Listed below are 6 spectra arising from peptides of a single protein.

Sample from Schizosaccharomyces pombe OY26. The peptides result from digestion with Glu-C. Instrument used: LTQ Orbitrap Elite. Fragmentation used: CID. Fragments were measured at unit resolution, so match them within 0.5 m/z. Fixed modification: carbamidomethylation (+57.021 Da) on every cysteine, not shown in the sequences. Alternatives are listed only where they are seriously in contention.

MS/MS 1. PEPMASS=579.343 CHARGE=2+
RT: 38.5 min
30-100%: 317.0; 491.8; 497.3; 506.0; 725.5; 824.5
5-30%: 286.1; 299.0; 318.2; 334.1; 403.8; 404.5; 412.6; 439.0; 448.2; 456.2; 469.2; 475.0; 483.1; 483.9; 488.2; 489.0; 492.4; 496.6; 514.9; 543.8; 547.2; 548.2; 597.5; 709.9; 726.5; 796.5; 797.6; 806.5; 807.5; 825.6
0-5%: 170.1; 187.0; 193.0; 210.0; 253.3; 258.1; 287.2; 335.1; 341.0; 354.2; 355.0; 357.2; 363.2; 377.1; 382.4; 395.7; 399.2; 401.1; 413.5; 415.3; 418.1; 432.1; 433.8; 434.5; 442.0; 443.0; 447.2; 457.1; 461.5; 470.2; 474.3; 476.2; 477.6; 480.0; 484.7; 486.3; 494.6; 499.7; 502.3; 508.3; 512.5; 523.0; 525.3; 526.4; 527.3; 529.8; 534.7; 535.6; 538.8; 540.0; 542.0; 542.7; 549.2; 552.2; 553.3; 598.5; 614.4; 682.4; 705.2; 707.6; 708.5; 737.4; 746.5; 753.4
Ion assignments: 506.0 -> b9++, 824.5 -> b8, 725.5 -> b7, 334.1 -> y2, 806.5 -> b8-H2O, 597.5 -> b6, 825.6 -> b8 13C, 726.5 -> b7 13C, 543.8 -> y9++, 598.5 -> b6 13C, 746.5 -> y6
Sequence: AALRGKKVWE
Match probability: 0.99

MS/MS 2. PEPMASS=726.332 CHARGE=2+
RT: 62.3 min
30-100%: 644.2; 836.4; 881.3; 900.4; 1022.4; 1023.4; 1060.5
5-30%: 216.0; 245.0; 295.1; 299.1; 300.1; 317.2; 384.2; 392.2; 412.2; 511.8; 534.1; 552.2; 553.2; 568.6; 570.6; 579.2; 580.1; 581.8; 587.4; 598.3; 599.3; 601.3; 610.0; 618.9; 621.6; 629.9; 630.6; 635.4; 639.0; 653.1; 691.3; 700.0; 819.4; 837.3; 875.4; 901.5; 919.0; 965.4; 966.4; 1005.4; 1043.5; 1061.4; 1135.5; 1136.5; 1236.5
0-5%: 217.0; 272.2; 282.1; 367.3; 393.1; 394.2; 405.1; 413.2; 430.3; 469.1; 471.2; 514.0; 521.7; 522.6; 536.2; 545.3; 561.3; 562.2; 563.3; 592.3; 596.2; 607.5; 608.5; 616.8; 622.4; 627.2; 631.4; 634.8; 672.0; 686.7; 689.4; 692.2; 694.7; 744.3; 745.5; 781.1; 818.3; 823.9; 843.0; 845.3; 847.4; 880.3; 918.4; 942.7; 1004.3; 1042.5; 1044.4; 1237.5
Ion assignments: 1022.4 -> y8, 1060.5 -> b9, 1023.4 -> y8 13C, 836.4 -> y6, 900.4 -> b8, 552.2 -> y4, 392.2 -> y3, 1135.5 -> y9, 1061.4 -> b9 13C, 965.4 -> y7, 299.1 -> b3-H2O, 618.9 -> y10++, 610.0 -> y10-H2O++, 412.2 -> b4-H2O, 317.2 -> b3, 1136.5 -> y9 13C, 837.3 -> y6 13C, 901.5 -> b8 13C, 1236.5 -> y10, 691.3 -> y5-NH3, 598.3 -> b6-H2O, 1005.4 -> y8-NH3, 966.4 -> y7 13C, 553.2 -> y4 13C, 819.4 -> y6-NH3, 295.1 -> y2, 1043.5 -> b9-NH3, 1237.5 -> y10 13C, 430.3 -> b4, 818.3 -> y6-H2O, 393.1 -> y3 13C, 1042.5 -> b9-H2O, 692.2 -> y5-NH3 13C, 744.3 -> b7, 1044.4 -> b9-NH3 13C
Sequence: TNTIGEQRCPFE
Match probability: 0.99

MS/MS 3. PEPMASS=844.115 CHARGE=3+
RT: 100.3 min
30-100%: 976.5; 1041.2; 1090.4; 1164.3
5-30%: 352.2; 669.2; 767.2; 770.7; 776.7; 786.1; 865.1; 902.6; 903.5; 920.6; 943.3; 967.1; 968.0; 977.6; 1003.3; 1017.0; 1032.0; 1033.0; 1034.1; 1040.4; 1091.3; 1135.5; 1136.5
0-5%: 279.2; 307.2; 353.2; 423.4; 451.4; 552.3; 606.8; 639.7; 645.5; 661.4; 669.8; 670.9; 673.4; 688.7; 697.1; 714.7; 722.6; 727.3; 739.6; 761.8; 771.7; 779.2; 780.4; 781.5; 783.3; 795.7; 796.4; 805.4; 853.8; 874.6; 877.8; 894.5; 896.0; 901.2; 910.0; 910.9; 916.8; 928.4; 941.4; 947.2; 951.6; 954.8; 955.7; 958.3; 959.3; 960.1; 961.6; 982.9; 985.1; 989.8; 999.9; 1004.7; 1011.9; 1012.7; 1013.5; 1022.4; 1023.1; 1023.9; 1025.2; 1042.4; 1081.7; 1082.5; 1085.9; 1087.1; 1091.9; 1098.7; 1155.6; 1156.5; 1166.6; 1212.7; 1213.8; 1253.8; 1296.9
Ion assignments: 976.5 -> y17++, 1090.4 -> y19++, 1135.5 -> b20++, 1032.0 -> y18-NH3++ or y18-H2O++, 1003.3 -> b18-H2O++, 1040.4 -> y18++, 669.2 -> b18-H2O+++, 352.2 -> b3, 1098.7 -> y9, 1212.7 -> y10, 1213.8 -> y10 13C, 353.2 -> b3 13C
Sequence: GFFVEPTVLLSKNPKHDIFVNE
Match probability: 0.99

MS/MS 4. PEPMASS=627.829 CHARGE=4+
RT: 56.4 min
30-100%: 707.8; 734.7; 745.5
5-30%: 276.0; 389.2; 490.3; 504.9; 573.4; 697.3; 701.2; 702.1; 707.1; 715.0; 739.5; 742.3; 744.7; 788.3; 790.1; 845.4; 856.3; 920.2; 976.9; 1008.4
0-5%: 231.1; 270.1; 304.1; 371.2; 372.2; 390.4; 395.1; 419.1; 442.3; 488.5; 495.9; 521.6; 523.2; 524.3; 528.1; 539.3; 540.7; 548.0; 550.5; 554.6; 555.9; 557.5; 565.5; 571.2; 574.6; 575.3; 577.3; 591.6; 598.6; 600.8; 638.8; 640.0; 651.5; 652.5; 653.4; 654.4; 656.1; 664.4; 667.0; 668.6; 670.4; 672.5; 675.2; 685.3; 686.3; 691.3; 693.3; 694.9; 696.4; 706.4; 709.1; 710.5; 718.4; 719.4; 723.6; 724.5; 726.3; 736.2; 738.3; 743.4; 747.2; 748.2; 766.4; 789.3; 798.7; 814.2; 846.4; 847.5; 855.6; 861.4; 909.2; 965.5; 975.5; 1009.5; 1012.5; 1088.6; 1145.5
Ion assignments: 707.8 -> y19+++, 745.5 -> y20+++, 734.7 -> y13++, 856.3 -> y15++, 573.4 -> y10++, 788.3 -> y7, 389.2 -> b3, 845.4 -> y8, 490.3 -> y4, 1008.4 -> y9, 653.4 -> b6-NH3, 846.4 -> y8 13C, 371.2 -> b3-H2O, 577.3 -> y5, 670.4 -> b6, 304.1 -> y2, 1009.5 -> y9 13C, 390.4 -> b3 13C, 789.3 -> y7 13C, 654.4 -> b6-NH3 13C
Sequence: FKLPAIKNEPPKHYGPNSADRE
Match probability: 0.99

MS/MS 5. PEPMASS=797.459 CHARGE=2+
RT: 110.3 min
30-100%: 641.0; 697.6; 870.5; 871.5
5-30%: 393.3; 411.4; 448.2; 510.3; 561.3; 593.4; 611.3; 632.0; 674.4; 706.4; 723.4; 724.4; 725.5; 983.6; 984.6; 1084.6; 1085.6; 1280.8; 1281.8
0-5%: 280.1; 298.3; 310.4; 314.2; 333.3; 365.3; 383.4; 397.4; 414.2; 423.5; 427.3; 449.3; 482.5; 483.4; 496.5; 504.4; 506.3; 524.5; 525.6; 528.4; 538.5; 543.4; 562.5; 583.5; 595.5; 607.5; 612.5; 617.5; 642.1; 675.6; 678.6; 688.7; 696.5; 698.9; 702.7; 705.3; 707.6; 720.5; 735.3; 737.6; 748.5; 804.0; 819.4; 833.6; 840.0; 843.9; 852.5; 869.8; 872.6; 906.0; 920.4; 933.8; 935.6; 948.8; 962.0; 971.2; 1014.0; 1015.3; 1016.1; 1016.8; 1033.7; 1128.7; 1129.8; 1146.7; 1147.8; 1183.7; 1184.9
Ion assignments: 870.5 -> y8, 641.0 -> y12++, 697.6 -> y13++, 871.5 -> y8 13C, 1280.8 -> y12, 1084.6 -> y10, 724.4 -> b7, 1281.8 -> y12 13C, 706.4 -> b7-H2O, 983.6 -> y9, 448.2 -> y4, 1085.6 -> y10 13C, 632.0 -> y12-H2O++, 561.3 -> y5, 674.4 -> y6, 611.3 -> b6, 593.4 -> b6-H2O, 510.3 -> b5, 393.3 -> b4-H2O, 984.6 -> y9 13C, 725.5 -> b7 13C, 411.4 -> b4, 1183.7 -> y11, 314.2 -> b3, 696.5 -> a7, 333.3 -> y3, 1146.7 -> b11, 1128.7 -> b11-H2O, 383.4 -> a4, 1129.8 -> b11-H2O 13C, 1147.8 -> b11 13C, 612.5 -> b6 13C, 449.3 -> y4 13C
Sequence: AELPVTIPVIIDGKE
Match probability: 0.99

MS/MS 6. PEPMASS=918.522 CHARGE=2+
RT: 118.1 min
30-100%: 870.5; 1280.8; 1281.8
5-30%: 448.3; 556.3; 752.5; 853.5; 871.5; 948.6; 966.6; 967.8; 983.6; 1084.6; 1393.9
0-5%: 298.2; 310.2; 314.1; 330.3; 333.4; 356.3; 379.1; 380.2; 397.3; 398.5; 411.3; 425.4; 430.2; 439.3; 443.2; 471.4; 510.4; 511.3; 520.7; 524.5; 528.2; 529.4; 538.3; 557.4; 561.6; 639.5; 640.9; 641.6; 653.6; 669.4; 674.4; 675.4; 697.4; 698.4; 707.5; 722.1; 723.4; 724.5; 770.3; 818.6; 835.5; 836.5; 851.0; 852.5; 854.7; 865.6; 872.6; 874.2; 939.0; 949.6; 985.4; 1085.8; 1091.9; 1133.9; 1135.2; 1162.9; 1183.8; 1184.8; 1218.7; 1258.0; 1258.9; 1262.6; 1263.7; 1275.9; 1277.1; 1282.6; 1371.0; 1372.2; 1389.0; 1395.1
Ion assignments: 1280.8 -> y12, 870.5 -> y8, 1281.8 -> y12 13C, 871.5 -> y8 13C, 1084.6 -> y10, 966.6 -> b9, 983.6 -> y9, 556.3 -> b5, 752.5 -> b7, 948.6 -> b9-H2O, 448.3 -> y4, 1393.9 -> y13, 724.5 -> a7, 1085.8 -> y10 13C, 538.3 -> b5-H2O, 1183.8 -> y11, 835.5 -> b8-H2O, 443.2 -> b4, 674.4 -> y6, 640.9 -> y12++, 949.6 -> b9-H2O 13C, 697.4 -> y13++, 836.5 -> b8-H2O 13C, 557.4 -> b5 13C, 675.4 -> y6 13C, 1184.8 -> y11 13C
Sequence: LEAELPVTIPVIIDGKE
Match probability: 0.99

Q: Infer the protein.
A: Probable delta-1-pyrroline-5-carboxylate dehydrogenase (SPBC24C6.04, O74766).

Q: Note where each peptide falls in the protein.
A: FKLPAIKNEPPKHYGPNSADRE (7-28), LEAELPVTIPVIIDGKE (37-53), AELPVTIPVIIDGKE (39-53), TNTIGEQRCPFE (56-67), AALRGKKVWE (89-98), GFFVEPTVLLSKNPKHDIFVNE (411-432).

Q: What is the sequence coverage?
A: 15% of the protein: 83 of 548 residues.